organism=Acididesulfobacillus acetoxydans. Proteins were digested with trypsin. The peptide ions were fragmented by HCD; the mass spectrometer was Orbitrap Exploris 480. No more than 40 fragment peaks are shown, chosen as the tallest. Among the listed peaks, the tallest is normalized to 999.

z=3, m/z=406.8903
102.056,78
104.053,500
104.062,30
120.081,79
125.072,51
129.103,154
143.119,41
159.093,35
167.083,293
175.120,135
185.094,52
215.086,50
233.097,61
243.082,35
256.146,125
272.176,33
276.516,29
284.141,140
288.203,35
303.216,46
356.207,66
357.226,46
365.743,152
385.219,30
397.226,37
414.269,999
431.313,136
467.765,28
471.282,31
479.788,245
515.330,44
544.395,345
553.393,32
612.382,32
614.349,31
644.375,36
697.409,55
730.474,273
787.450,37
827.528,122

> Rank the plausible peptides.
EMMPWLKKR
Est. probability: 99%

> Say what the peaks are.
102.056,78 a1
104.053,500 imm M
104.062,30 none
120.081,79 none
125.072,51 none
129.103,154 none
143.119,41 none
159.093,35 imm W
167.083,293 none
175.120,135 y1
185.094,52 none
215.086,50 none
233.097,61 a2
243.082,35 b2-H2O
256.146,125 int PW-CO
272.176,33 none
276.516,29 y6+++
284.141,140 int PW
288.203,35 none
303.216,46 y2
356.207,66 none
357.226,46 y5-NH3++
365.743,152 y5++
385.219,30 none
397.226,37 int PWL
414.269,999 y6++
431.313,136 y3
467.765,28 none
471.282,31 y7-NH3++
479.788,245 y7++
515.330,44 none
544.395,345 y4
553.393,32 none
612.382,32 none
614.349,31 none
644.375,36 none
697.409,55 none
730.474,273 y5
787.450,37 none
827.528,122 y6